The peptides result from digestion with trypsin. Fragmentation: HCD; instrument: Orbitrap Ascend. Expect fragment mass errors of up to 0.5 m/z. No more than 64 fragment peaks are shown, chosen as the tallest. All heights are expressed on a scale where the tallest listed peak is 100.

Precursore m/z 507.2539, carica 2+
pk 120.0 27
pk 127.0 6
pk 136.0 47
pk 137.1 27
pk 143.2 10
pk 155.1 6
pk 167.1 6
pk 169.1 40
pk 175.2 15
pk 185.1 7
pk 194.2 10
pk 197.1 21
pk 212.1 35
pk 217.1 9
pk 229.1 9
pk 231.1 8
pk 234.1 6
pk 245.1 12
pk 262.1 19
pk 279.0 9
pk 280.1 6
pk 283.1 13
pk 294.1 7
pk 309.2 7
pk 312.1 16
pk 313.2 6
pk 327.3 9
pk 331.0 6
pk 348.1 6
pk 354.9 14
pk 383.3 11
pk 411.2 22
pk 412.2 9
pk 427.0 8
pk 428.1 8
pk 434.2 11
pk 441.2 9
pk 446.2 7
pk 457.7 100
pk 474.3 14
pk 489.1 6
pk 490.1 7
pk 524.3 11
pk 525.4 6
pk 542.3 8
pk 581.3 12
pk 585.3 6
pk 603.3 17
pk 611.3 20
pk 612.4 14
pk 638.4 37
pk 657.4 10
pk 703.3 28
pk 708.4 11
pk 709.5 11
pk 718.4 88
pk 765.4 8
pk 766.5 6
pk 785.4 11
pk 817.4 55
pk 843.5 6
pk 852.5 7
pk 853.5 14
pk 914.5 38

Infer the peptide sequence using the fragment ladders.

At charge 2+, a precursor m/z of 507.2539 gives a neutral mass of 1012.493 Da.

The y ladder begins at 19.018 (water plus a proton) and is read from the C-terminus:
y? 155.1: +136.1 = a gap, not read here
y? 212.1: +57.0 = G
y? 327.3: +115.2 = D
y? 474.3: +147.0 = F
y? 603.3: +129.0 = E
y? 718.4: +115.1 = D
y? 817.4: +99.0 = V
y? 914.5: +97.1 = P
Gap from the last y ion to MH+: 99.0 = V

The b series is read from the N-terminus and starts from a proton (1.007):
b2 197.1: +196.1 = possibly P + V
b4 411.2: +214.1 = possibly D + V, or L/I + T

Together the steps give VPVDEFDG[136.1], with each open stretch written as its mass.

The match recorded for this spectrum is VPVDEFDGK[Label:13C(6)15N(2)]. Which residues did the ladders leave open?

K[Label:13C(6)15N(2)] weighs 136.109, for the gap of 136.1.
Whole peptide: calculated 1012.496 Da, measured 1012.493.

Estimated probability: 0.99
Identified fragments:
120.0 → imm F
155.1 → y1
169.1 → a2
194.2 → y2-18
197.1 → b2
212.1 → y2
309.2 → y3-18
327.3 → y3
383.3 → a4
411.2 → b4
457.7 → y8(2+)
474.3 → y4
585.3 → y5-18
603.3 → y5
718.4 → y6
817.4 → y7
914.5 → y8